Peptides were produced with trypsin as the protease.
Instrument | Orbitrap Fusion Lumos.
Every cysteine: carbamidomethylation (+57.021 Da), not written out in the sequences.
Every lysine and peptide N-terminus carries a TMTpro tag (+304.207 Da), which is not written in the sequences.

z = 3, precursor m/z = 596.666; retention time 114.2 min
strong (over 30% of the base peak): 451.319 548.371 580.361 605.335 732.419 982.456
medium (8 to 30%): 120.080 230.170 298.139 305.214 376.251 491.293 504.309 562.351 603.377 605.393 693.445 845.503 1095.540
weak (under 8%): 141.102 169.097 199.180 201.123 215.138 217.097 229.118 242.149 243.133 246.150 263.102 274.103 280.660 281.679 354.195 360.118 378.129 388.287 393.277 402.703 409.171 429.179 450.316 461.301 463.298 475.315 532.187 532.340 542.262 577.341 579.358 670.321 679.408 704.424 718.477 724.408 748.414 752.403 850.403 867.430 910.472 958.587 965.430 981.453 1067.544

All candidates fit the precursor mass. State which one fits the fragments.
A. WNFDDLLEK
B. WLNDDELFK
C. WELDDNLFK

Answer: A
Per candidate, the matched b and y ions number 9 for A, 2 for B and 2 for C.

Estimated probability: 99%
Annotated peaks:
451.319: y1
580.361: y2
693.445: y3
491.293: b1
605.335: b2
752.403: b3
867.430: b4
982.456: b5
1095.540: b6
562.351: y2-18
281.679: y2-18(2+)
850.403: b4-17
965.430: b5-17
463.298: a1
577.341: a2
724.408: a3
1067.544: a6
201.123: int DL-28
215.138: int LE-28
229.118: int DL
243.133: int LE
263.102: int FD
378.129: int FDD
120.080: immonium F
305.214: cleaved tag